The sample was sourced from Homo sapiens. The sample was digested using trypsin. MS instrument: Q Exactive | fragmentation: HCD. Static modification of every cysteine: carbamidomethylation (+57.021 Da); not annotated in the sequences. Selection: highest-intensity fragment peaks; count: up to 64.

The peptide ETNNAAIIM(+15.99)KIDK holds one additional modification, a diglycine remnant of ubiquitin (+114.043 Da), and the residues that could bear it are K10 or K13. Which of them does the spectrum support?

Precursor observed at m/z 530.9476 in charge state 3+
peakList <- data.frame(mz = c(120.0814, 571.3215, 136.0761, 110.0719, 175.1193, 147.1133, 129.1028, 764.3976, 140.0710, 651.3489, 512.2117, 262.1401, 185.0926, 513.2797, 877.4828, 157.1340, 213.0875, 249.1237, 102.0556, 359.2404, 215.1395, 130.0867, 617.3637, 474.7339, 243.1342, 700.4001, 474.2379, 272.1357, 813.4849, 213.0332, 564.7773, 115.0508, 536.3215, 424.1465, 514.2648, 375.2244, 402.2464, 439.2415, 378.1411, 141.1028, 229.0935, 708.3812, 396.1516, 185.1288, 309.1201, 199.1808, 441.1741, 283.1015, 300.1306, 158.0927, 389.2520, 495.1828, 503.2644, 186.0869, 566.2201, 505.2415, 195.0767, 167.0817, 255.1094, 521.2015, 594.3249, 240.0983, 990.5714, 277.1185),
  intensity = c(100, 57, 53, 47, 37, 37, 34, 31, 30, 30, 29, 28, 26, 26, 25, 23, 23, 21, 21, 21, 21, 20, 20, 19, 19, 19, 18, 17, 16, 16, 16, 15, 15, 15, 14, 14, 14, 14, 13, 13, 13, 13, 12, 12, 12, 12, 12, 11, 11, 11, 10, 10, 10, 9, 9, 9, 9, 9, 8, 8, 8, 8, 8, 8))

The site is K10, that is, ETNNAAIIM(+15.99)K(+114.04)IDK. Compatible with y1 at 147.1133, y2 at 262.1401 and y3 at 375.2244: K10. Not compatible: K13.

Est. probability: 90%
Matched peaks: 102.0556 (a1), 129.1028 (y1-H2O), 130.0867 (y1-NH3), 147.1133 (y1), 213.0875 (b2-H2O), 262.1401 (y2), 300.1306 (int. NNA), 375.2244 (y3), 439.2415 (y6²⁺), 441.1741 (b4-H2O), 503.2644 (int. IM(+15.99)K(+114.04)), 512.2117 (b5-H2O), 617.3637 (y4), 700.4001 (y5-CH4SO), 764.3976 (y5), 813.4849 (y6-CH4SO), 877.4828 (y6), 990.5714 (y7)